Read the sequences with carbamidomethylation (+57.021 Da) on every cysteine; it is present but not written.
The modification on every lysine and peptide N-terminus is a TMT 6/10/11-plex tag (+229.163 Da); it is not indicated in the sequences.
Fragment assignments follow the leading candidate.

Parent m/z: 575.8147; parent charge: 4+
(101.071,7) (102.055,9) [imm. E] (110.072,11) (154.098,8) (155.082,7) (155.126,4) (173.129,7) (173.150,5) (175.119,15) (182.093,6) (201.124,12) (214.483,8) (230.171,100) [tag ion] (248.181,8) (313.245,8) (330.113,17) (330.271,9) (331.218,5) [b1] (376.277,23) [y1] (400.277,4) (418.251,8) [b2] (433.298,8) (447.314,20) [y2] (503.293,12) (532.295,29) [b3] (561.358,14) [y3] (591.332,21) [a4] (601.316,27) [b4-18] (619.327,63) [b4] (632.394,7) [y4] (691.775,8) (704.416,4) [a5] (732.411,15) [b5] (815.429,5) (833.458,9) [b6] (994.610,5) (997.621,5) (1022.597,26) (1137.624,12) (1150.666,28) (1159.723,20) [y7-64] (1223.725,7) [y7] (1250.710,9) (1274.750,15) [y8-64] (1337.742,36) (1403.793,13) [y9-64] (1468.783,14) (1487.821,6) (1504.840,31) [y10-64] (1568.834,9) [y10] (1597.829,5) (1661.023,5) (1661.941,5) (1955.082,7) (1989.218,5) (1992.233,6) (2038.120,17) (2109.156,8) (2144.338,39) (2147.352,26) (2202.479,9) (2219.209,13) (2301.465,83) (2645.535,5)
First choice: TSNSLTEDSKM[Oxidation]ANAK (near certain, 99%)
Modified residues: oxidation on M11 | Chemical formula: C87[13C]12H169N22[15N]3O34S | Precursor mass error: -0.1 ppm | Explained intensity: 45% | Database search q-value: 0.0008 | Protein: TP53-binding protein 1 (TP53BP1, Q12888) | Residues: 859-873 | Protein's organism: Homo sapiens | Observed mass: 2299.230 Da

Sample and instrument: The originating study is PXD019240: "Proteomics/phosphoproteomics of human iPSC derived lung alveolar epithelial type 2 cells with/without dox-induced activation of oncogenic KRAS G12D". organism=Homo sapiens. Sample conditions: strain: iPSC line with NKX2-1 GFP and SFTPC tdTomato reporters; material: iPSC-derived alveolar epithelial type 2 cells; genotype: doxycycline-inducible KRAS G12D in AAVS1; extract: whole proteome; tmt mix: doxycycline vs vehicle. Digested with trypsin. The data come from Q Exactive HF-X. The software merged each recognised isotope cluster into one peak at charge 1.